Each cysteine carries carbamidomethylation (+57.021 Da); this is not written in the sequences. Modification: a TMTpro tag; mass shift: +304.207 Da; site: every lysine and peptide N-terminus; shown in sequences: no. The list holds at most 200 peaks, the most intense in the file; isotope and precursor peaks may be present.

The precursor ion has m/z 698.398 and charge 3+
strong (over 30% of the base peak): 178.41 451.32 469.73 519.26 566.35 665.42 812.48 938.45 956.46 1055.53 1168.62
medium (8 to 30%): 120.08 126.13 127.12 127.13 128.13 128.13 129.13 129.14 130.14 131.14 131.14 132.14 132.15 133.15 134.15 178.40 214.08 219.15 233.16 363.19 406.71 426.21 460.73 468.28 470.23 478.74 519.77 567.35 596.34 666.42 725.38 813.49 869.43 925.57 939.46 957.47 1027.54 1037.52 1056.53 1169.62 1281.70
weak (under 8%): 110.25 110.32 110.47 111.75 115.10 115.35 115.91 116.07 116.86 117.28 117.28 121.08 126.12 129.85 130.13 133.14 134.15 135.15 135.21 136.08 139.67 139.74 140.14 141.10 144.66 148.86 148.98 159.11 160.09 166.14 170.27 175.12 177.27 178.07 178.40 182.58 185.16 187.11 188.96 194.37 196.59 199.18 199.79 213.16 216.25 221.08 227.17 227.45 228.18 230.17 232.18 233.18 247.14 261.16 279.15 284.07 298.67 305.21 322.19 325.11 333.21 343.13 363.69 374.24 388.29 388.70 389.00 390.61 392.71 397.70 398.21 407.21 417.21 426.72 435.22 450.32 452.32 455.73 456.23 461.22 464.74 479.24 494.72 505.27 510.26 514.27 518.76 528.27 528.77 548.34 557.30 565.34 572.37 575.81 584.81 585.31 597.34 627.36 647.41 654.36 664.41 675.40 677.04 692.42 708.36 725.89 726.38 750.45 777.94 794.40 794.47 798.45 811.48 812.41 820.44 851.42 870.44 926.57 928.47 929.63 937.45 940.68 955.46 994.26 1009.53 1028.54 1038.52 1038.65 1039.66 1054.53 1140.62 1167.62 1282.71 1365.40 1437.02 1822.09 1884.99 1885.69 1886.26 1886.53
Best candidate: YQESGSVIIFVDK - 99%
Calculated monoisotopic mass: 2092.1702 Da | Bonds covered: 12 of 12 | Organism: Homo sapiens | Observed mass: 2092.172 Da | Cleavage: one end was not made by the enzyme
Annotated peaks:
m/z 566.35: y2
m/z 1055.53: b7
m/z 938.45: b6-H2O
m/z 812.48: y4
m/z 665.42: y3
m/z 451.32: y1
m/z 956.46: b6
m/z 1168.62: b8
m/z 925.57: y5
m/z 725.38: b3
m/z 1056.53: b7 isotope
m/z 1037.52: b7-H2O
m/z 939.46: b6-H2O isotope
m/z 596.34: b2
m/z 1169.62: b8 isotope
m/z 813.49: y4 isotope
m/z 957.47: b6 isotope
m/z 869.43: b5
m/z 120.08: Imm-F
m/z 219.15: int. FV-CO
m/z 129.13: tag reporter
m/z 131.14: tag reporter
m/z 128.13: tag reporter
m/z 567.35: y2 isotope
m/z 468.28: b1
m/z 131.14: tag reporter
m/z 127.13: tag reporter
m/z 127.12: tag reporter
m/z 128.13: tag reporter
m/z 132.14: tag reporter
m/z 133.15: tag reporter
m/z 126.13: tag reporter
m/z 1281.70: b9
m/z 233.16: int. IF-CO
m/z 666.42: y3 isotope
m/z 132.15: tag reporter
m/z 1027.54: a7
m/z 129.14: tag reporter
m/z 134.15: tag reporter
m/z 130.14: tag reporter
m/z 812.41: b4
m/z 133.14: tag reporter
m/z 135.15: tag reporter
m/z 1038.65: y6
m/z 261.16: int. IF
m/z 130.13: tag reporter
m/z 199.18: int. II-CO
m/z 134.15: tag reporter
m/z 926.57: y5 isotope
m/z 305.21: tag ion
m/z 1038.52: b7-H2O isotope
m/z 726.38: b3 isotope
m/z 928.47: a6
m/z 227.17: int. II
m/z 452.32: y1 isotope
m/z 851.42: b5-H2O
m/z 247.14: int. FV
m/z 870.44: b5 isotope
m/z 548.34: y2-H2O
m/z 1282.71: b9 isotope
m/z 1028.54: a7 isotope
m/z 159.11: int. SV-CO
m/z 374.24: int. IIF
m/z 136.08: Imm-Y
m/z 213.16: int. VI
m/z 794.47: y4-H2O
m/z 1039.66: y6 isotope
m/z 1140.62: a8
m/z 333.21: y3(2+)
m/z 597.34: b2 isotope
m/z 794.40: b4-H2O
m/z 187.11: int. SV
m/z 647.41: y3-H2O
m/z 121.08: Imm-F isotope
m/z 708.36: b3-NH3
m/z 185.16: int. VI-CO
m/z 228.18: int. II isotope
m/z 126.12: tag reporter

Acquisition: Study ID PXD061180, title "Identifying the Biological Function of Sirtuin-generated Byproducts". Derived from Homo sapiens. The sample: strain: HCT116; material: cell lysate; extract: soluble fraction after 48-58 °C heat gradient; multiplexed treatments: water control, O-acetyl-ADP-ribose, ADP-ribose, nicotinamide, NAD, AMP (1 mM each). Digestion of the proteins employed trypsin. Mass spectrometer: Orbitrap Fusion Lumos. Fragmentation method: HCD.